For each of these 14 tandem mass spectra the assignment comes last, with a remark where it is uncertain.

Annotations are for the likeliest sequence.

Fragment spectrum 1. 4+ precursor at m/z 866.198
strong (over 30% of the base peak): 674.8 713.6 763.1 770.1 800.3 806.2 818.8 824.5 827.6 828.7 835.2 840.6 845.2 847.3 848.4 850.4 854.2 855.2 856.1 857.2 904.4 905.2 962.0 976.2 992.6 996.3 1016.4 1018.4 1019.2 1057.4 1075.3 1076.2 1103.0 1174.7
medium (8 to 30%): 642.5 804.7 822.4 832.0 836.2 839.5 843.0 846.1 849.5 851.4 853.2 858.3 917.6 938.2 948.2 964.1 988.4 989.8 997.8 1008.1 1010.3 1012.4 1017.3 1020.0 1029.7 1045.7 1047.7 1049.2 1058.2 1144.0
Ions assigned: 962.0 = y12^2, 1018.4 = y13^2, 1075.3 = y14^2, 1144.0 = y15^2, 1045.7 = b8, 713.6 = b11^2, 770.1 = b12^2, 827.6 = b13^2, 964.1 = b15^2, 1057.4 = b17^2
Rank 1: (+229.16)-GQTAESLEEHNLDIC(+57.02)ADK(+229.16)IEEWGK(+229.16) at M+2 - 0.95
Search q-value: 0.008; Organism: Mus musculus

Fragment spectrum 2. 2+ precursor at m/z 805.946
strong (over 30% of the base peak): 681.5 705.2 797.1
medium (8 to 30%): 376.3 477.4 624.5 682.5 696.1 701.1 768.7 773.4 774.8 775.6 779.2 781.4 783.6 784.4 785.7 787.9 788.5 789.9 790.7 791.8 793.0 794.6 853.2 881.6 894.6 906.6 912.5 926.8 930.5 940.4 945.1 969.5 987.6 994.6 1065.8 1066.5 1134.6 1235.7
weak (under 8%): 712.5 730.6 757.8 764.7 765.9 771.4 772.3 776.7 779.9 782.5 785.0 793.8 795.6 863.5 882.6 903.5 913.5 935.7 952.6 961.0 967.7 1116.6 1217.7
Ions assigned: 376.3 = y1, 477.4 = y2, 624.5 = y3, 681.5 = y4, 794.6 = y5, 881.6 = y6, 994.6 = y7, 705.2 = y11^2, 930.5 = b9, 987.6 = b10, 1134.6 = b11, 1235.7 = b12, 863.5 = y6-H2O, 712.5 = b7-H2O, 912.5 = b9-H2O, 969.5 = b10-H2O, 1116.6 = b11-H2O, 1217.7 = b12-H2O, 797.1 = precursor-H2O^2, 682.5 = y4+i, 795.6 = y5+i, 882.6 = y6+i
Rank 1: TTPTSELSLGFTK(+229.16) - 0.99
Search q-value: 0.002; Organism: Mus musculus

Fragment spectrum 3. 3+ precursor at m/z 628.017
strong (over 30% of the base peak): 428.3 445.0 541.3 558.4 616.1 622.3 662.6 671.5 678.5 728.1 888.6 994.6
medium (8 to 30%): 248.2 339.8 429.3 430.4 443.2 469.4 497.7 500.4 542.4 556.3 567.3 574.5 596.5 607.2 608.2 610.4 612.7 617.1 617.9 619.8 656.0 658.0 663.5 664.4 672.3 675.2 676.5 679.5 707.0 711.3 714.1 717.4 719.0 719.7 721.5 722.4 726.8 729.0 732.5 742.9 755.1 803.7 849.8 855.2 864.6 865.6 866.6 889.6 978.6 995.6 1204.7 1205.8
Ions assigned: no ion series assigned
Rank 1: no confident match

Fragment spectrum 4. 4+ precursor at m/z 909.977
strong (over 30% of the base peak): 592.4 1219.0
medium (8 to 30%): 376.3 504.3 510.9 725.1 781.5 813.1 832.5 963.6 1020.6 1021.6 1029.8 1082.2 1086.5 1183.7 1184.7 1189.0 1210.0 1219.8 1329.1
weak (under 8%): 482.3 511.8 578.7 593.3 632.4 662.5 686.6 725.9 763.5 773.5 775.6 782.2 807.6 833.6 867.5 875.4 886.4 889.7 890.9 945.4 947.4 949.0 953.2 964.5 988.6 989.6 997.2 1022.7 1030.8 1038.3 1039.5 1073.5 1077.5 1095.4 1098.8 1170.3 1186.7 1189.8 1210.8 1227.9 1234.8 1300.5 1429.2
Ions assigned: 376.3 = y1, 504.3 = y2, 632.4 = y3, 763.5 = y4, 725.1 = y10^2, 1227.9 = y19^2, 662.5 = b4, 775.6 = b5, 832.5 = b6, 963.6 = b7, 1020.6 = b8, 510.9 = b8^2, 1183.7 = b9, 592.4 = b9^2, 1234.8 = y8-H2O, 1219.0 = y19-H2O^2, 781.5 = y11^2 or y18^3, 1029.8 = b17-H2O^2 or y16-NH3^2, 833.6 = b6+i, 964.5 = b7+i, 1021.6 = b8+i, 1184.7 = b9+i
Rank 1: (+229.16)-FDGILGMGYP(+15.99)H(+15.99)ISVNNVLPVFDNLMQQK(+229.16) - 0.55; or (+229.16)-FDGILGMGYPH(+15.99)ISVNNVLPVFDNLM(+15.99)QQK(+229.16) - 0.10
These differ only in where the modification sits.

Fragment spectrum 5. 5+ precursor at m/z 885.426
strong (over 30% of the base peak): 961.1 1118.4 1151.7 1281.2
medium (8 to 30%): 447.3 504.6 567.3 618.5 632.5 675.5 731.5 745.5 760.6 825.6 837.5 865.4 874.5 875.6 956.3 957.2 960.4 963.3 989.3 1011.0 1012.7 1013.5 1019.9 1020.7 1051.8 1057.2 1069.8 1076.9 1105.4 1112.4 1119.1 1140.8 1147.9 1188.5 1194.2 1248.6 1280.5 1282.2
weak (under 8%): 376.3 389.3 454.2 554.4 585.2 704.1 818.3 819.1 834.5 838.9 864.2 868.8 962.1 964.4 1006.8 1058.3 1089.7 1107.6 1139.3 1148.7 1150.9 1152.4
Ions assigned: 376.3 = y1
Rank 1: (+229.16)-VTC(+57.02)TVC(+57.02)TPDGSEVDVDVVENEDGTFDIFYTAPQPGK(+229.16) at M+3 - 0.55

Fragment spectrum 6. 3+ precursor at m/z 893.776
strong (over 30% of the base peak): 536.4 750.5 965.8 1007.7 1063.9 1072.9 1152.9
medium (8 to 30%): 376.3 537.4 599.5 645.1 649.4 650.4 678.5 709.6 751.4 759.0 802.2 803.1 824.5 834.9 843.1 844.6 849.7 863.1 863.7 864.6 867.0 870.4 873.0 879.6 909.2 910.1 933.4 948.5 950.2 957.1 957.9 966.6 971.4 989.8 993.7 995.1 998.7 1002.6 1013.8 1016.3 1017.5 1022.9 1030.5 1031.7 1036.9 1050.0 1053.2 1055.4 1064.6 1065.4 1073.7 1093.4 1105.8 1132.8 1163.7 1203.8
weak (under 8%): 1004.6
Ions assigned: 376.3 = y1, 536.4 = y2, 649.4 = y3, 750.5 = y4, 863.7 = y5, 1163.7 = y8, 645.1 = b10^2, 709.6 = b11^2, 759.0 = b12^2, 844.6 = b14^2, 909.2 = b15^2, 965.8 = b16^2, 1016.3 = b17^2, 1072.9 = b18^2, 1152.9 = b19^2, 537.4 = y2+i, 650.4 = y3+i, 751.4 = y4+i
Rank 1: AYWQVHM(+15.99)DQLEVGNELTLC(+57.02)K(+229.16) - 0.60; or AYW(+15.99)QVHMDQLEVGNELTLC(+57.02)K(+229.16) - 0.20; or AYWQVH(+15.99)MDQLEVGNELTLC(+57.02)K(+229.16) - 0.10
These differ only in where the modification sits.

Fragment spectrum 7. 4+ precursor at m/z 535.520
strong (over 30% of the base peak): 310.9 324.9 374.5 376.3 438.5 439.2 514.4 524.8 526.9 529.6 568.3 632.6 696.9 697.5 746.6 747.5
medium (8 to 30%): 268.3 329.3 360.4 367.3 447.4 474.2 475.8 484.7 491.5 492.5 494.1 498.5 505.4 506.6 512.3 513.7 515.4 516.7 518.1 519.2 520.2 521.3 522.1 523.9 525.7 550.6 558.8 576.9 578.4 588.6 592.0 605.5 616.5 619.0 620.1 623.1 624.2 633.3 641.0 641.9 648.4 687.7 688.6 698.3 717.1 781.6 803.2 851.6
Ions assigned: 376.3 = y1, 491.5 = y2, 578.4 = y3, 558.8 = y7^2, 632.6 = y8^2, 696.9 = y9^2, 746.6 = y10^2, 803.2 = y11^2, 851.6 = y12^2, 367.3 = b1, 438.5 = b2, 268.3 = b3^2, 648.4 = b4, 324.9 = b4^2, 374.5 = b5^2, 512.3 = b7^2, 576.9 = b8^2, 717.1 = b10^2, 781.6 = b11^2
Rank 1: (+229.16)-HAPLVEFEEEESDK(+229.16), carrying a sodium ion in place of a proton (+21.982 Da) at an undetermined site - 0.90
Organism: Mus musculus

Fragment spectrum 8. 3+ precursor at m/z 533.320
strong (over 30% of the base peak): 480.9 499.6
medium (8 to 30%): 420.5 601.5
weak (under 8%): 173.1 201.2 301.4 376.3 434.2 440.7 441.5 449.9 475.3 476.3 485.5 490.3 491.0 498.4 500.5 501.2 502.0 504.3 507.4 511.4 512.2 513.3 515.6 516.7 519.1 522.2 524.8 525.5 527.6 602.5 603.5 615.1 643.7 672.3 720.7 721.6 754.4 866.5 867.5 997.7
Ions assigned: 376.3 = y1, 601.5 = y3, 301.4 = y3^2, 720.7 = y10^2, 480.9 = y10^3, 499.6 = b9^2, 490.3 = b9-H2O^2, 527.6 = precursor-H2O^3, 602.5 = y3+i
Rank 1: SAPGGGNK(+229.16)VPQK(+229.16) - 0.99
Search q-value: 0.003; Organism: Mus musculus

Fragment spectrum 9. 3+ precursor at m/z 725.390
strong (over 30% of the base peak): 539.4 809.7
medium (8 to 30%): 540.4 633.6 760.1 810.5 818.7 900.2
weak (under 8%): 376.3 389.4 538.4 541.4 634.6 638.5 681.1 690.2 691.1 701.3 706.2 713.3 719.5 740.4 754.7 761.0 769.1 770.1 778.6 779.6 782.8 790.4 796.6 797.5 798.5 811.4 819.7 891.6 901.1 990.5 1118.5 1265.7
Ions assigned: 376.3 = y1, 539.4 = y2, 638.5 = y3, 796.6 = y5, 990.5 = b8, 1265.7 = b10, 633.6 = b10^2, 690.2 = b11^2, 769.1 = b13^2, 818.7 = b14^2, 900.2 = b15^2, 778.6 = y5-H2O, 760.1 = b13-H2O^2, 809.7 = b14-H2O^2, 719.5 = precursor-H2O^3, 540.4 = y2+i, 779.6 = y5-H2O+i, 797.5 = y5+i
Rank 1: (+229.16)-EAGGN(+0.98)MSIQFLGTVYK(+229.16) - 0.85
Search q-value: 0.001; Organism: Mus musculus

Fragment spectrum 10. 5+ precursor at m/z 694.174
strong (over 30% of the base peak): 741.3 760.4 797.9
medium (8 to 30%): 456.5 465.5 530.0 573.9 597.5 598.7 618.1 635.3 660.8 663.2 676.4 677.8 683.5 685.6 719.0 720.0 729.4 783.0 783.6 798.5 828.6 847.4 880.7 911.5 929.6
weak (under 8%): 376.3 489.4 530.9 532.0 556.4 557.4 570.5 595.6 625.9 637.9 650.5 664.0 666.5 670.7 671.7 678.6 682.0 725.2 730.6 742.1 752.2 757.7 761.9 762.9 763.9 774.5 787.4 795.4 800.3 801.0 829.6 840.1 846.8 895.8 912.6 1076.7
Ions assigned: 376.3 = y1, 618.1 = y7^2, 683.5 = y8^2, 719.0 = y9^2, 663.2 = y14^3, 741.3 = y16^3, 760.4 = y17^3, 797.9 = y18^3, 880.7 = y20^3, 729.4 = b5, 828.6 = b6, 929.6 = b7, 1076.7 = b8, 911.5 = b7-H2O, 730.6 = b5+i, 829.6 = b6+i, 912.6 = b7-H2O+i
Rank 1: (+229.16)-LAAEDVTFIGPDTHAIQAMGDK(+229.16)IESK(+229.16) with a sodium ion in place of a proton (+21.982 Da); the site is not settled - 0.90
Organism: Mus musculus

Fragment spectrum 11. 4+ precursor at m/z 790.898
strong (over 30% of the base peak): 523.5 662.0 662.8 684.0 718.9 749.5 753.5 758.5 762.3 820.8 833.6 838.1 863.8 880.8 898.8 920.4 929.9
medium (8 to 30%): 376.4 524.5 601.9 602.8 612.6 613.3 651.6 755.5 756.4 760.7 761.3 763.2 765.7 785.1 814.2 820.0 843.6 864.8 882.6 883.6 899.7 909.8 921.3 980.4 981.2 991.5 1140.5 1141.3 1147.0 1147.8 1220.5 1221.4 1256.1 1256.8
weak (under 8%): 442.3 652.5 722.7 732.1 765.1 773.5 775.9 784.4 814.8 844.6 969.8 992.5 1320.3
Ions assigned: 376.4 = y1, 523.5 = y2, 651.6 = y3, 722.7 = y4, 601.9 = y8^2, 784.4 = y11^2, 820.0 = y12^2, 863.8 = y13^2, 920.4 = y14^2, 969.8 = y15^2, 1140.5 = y18^2, 882.6 = b6, 612.6 = b9^2, 662.0 = b10^2, 762.3 = b12^2, 898.8 = b15^2, 980.4 = b16^2, 1147.0 = b19^2, 1220.5 = b20^2, 1256.1 = b21^2, 524.5 = y2+i, 652.5 = y3+i, 883.6 = b6+i
Rank 1: (+229.16)-HGEEVTPEDVLSAAMYPDVFAQFK(+229.16) with a sodium ion in place of a proton (+21.982 Da); the site is not settled - 0.90

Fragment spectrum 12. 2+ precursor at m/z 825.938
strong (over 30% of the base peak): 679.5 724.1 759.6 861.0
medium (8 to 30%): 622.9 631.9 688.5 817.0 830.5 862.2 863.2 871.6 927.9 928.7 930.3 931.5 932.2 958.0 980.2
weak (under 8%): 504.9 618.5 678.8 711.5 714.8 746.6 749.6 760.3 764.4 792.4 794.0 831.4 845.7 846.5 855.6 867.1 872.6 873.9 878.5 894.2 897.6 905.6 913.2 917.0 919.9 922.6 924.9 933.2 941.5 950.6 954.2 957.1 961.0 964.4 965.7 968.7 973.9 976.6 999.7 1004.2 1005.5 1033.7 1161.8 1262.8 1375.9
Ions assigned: 792.4 = b4, 905.6 = b5, 1033.7 = b6, 1161.8 = b7, 1262.8 = b8, 1375.9 = b9, 764.4 = a4, 817.0 = precursor-H2O^2
Rank 1: (+229.16)-YVNWIQQTIAAN(+0.98) - 0.85
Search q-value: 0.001

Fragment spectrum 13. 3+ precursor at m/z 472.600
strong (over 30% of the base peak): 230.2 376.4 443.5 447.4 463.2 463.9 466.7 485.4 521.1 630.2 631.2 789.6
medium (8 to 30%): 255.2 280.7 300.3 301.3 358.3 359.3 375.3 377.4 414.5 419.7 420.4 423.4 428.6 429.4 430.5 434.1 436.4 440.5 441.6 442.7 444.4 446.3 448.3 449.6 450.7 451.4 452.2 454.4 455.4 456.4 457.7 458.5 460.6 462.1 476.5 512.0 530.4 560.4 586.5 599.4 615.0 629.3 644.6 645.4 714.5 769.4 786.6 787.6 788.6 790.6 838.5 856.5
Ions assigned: 376.4 = y1, 447.4 = y2, 560.4 = y3, 630.2 = y9^2, 769.4 = b6, 856.5 = b7, 485.4 = b8^2, 521.1 = b9^2, 358.3 = y1-H2O, 466.7 = precursor-H2O^3, 377.4 = y1+i, 448.3 = y2+i
Rank 1: RNTYYASIAK(+229.16) - 0.99
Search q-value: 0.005; Organism: Mus musculus

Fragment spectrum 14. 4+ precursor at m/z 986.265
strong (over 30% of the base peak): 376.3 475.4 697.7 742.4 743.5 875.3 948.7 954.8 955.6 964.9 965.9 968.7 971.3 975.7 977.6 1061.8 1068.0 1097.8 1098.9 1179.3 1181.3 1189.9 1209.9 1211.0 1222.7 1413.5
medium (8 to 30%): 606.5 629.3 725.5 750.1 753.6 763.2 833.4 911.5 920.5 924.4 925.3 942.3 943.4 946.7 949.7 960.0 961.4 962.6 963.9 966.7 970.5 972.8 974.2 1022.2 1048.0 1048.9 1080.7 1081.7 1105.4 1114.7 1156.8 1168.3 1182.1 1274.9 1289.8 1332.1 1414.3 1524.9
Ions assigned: 376.3 = y1, 475.4 = y2, 606.5 = y3, 753.6 = y4, 750.1 = y11^2, 960.0 = y15^2, 1181.3 = y20^2, 1209.9 = y21^2, 1332.1 = y23^2, 629.3 = b7, 742.4 = b8, 1080.7 = b11, 1524.9 = b15, 763.2 = b15^2, 955.6 = b19^2, 1048.0 = b22^2, 1097.8 = b23^2, 1179.3 = b24^2, 1222.7 = b25^2, 725.5 = b8-NH3, 946.7 = b19-H2O^2, 743.5 = b8+i
Rank 1: NVTASGVIPQISLIMGPC(+57.02)AGGAVYSPALTDFTFMVK(+229.16) - 0.90
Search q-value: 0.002; Organism: Mus musculus

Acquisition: Sample origin: Mus musculus. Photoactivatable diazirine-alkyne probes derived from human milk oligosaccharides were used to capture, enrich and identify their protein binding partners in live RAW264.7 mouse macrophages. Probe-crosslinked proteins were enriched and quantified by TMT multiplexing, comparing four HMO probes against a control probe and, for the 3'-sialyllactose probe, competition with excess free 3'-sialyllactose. Sample details: strain: RAW 264.7; material: macrophage cells; extract: streptavidin enrichment of probe-crosslinked proteins. Protease used: trypsin. MS2 fragmentation method: CID. The fragment scans are low resolution (about ±0.5 m/z).